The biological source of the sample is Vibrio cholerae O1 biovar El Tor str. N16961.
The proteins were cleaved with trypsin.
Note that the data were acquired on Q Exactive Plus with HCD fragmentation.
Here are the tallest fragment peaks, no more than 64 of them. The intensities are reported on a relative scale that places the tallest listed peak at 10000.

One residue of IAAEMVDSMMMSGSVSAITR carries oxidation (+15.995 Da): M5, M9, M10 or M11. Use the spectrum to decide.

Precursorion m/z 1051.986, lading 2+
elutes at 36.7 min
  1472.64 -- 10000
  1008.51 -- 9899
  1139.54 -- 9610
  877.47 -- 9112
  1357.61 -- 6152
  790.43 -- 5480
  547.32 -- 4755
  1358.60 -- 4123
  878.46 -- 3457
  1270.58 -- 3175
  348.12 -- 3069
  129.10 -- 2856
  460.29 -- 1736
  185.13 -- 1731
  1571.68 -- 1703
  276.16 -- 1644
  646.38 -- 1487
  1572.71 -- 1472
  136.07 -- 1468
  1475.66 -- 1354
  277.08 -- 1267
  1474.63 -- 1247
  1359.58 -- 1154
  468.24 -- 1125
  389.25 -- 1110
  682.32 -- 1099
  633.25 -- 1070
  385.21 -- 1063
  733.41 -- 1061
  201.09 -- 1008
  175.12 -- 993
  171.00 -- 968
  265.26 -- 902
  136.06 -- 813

y12 at 1270.58, y13 at 1357.61 and y14 at 1472.64 will fit M5 but will not fit M9. ion(s): y11 at 1139.54, y13 at 1357.61 and y14 at 1472.64 | fits: M5 | does not fit: M10. Modification at M5 explains y10 at 1008.51, y11 at 1139.54 and y14 at 1472.64; modification at M11 does not. M5 is the site: IAAEM(+15.99)VDSMMMSGSVSAITR.

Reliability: very high
Explained peaks: y1 = 175.12 | b2 = 185.13 | internal AE = 201.09 | y2 = 276.16 | internal EM(+15.99) = 277.08 | internal AEM(+15.99) = 348.12 | b4 = 385.21 | y3 = 389.25 | y4 = 460.29 | b5-64 = 468.24 | y5 = 547.32 | y6 = 646.38 | y7 = 733.41 | y8 = 790.43 | y9 = 877.47 | y10 = 1008.51 | y11 = 1139.54 | y12 = 1270.58 | y13 = 1357.61 | y14 = 1472.64